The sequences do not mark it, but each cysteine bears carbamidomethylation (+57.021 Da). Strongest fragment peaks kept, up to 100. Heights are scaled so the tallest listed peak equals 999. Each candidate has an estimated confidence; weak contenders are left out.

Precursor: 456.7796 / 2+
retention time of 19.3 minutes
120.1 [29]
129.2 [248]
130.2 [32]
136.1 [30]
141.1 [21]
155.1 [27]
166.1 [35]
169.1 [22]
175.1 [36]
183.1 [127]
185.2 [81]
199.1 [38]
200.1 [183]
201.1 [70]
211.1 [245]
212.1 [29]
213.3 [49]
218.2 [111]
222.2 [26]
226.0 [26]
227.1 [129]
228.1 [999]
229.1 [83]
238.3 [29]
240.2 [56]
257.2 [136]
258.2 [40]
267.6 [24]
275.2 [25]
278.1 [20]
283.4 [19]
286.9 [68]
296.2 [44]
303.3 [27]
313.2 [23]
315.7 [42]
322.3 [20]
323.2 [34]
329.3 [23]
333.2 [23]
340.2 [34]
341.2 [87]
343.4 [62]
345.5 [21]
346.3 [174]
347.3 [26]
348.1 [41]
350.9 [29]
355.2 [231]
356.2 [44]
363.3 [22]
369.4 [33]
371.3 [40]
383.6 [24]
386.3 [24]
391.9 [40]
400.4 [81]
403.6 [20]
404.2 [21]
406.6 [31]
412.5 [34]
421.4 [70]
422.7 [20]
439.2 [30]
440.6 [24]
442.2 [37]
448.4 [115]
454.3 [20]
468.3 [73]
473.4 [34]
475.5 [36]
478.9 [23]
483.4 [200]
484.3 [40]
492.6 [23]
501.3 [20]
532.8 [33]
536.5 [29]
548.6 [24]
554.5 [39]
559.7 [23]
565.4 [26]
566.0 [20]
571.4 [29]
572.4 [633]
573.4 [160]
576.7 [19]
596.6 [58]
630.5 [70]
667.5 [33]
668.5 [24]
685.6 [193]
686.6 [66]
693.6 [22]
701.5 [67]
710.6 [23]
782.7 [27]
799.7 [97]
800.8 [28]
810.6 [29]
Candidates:
1) LNLPEKKA: very strong
Chemical formula: C41H73N11O12
Calculated mass: 911.5440 Da
Intensity explained: 45%
Bonds covered: 5 of 7
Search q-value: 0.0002
Protein: Aspartate--tRNA(Asp/Asn) ligase (aspS, B7KN33)
Taxon: Methylorubrum extorquens
Neutral mass: 911.545 Da
Order not shown by the fragments: P4-E5, K7-A8
Peak labels: [(228.1, "b2"), (572.4, "y5"), (211.1, "b2-17"), (685.6, "y6"), (200.1, "a2 or y2-18"), (346.3, "y3"), (573.4, "y5+i"), (218.2, "y2"), (799.7, "y7"), (341.2, "b3"), (400.4, "y7(2+)"), (686.6, "y6+i"), (323.2, "b3-18"), (800.8, "y7+i"), (313.2, "a3")]

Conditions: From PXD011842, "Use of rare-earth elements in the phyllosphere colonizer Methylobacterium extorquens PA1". The sample originates from Methylorubrum extorquens PA1. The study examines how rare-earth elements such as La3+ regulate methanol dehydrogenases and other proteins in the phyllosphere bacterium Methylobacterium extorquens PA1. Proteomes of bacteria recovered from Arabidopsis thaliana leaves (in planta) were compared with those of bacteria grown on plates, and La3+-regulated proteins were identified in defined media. The sample: strain: PA1; material: bacterial cells. Protease for the digest: trypsin. MS/MS on Orbitrap Fusion, fragmentation by HCD. Low-resolution MS/MS; allow 0.5 m/z on fragment masses.